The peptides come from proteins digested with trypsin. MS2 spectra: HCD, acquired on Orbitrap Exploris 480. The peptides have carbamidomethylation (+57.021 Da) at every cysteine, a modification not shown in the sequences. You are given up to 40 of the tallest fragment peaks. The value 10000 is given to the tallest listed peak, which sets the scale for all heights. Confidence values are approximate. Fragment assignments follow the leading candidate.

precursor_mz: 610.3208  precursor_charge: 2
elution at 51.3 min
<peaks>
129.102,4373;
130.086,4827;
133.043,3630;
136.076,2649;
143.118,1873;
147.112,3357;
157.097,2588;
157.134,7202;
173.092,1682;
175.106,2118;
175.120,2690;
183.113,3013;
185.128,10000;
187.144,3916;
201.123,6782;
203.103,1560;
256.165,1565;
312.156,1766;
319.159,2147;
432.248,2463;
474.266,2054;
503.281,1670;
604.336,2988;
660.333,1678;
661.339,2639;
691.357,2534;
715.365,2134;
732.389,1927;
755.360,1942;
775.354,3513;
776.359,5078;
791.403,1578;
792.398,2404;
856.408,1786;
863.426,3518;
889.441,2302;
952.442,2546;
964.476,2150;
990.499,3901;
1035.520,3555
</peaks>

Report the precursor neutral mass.
A neutral mass of 1218.627 Da follows from (m/z − 1.00728) × 2.

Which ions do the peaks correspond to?
y1	147.11
y3	319.16
y4	432.25
y5	503.28
y6	604.34
y7	732.39
y8	863.43
y9	964.48
y10	1035.52
b2	185.13
b3	256.17
y1-H2O	129.10
y1-NH3	130.09
y7-NH3	715.37
a2	157.13
int(AT)	173.09

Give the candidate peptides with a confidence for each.
LAATMQTALGDK
Match probability: 99%
Also possible: none close

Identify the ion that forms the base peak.
The identity of the m/z 185.128 peak is b2: the first 2 residues (LA), charge 1+.

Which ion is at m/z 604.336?
That peak, m/z 604.336, is y6: the last 6 residues (TALGDK), charge 1+.